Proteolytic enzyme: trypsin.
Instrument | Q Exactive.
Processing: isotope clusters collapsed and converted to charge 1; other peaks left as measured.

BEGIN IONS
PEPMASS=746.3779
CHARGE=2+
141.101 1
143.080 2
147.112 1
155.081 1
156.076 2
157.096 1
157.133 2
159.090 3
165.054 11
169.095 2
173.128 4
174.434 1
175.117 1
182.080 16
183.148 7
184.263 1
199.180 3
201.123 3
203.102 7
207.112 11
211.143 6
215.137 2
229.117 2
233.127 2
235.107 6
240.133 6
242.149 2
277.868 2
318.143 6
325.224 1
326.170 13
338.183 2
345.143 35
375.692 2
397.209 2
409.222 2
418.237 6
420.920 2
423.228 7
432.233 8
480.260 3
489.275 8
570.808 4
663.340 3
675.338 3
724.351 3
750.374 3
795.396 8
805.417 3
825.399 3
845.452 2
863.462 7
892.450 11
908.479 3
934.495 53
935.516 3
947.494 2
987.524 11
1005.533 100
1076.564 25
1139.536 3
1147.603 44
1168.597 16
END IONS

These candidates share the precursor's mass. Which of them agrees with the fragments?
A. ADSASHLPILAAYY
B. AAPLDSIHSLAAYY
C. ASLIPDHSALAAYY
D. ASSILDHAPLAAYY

The answer is B. b and y ions matched in the spectrum: 6 for A, 11 for B, 6 for C and 8 for D.

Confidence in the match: secure
Assignments: {"182.08": "y1", "345.14": "y2", "1139.54": "y10", "675.34": "y12^2", "143.08": "b2", "240.13": "b3", "805.42": "b8", "892.45": "b9", "1005.53": "b10", "1076.56": "b11", "1147.60": "b12", "987.52": "b10-H2O", "141.10": "internal-AP-CO", "169.10": "internal-AP", "173.13": "internal-SI-CO", "183.15": "internal-PL-CO", "201.12": "internal-SI", "207.11": "internal-AY-CO", "211.14": "internal-PL", "229.12": "internal-LD", "235.11": "internal-AY", "326.17": "internal-PLD", "338.18": "internal-SIH", "397.21": "internal-APLD", "663.34": "internal-PLDSIH"}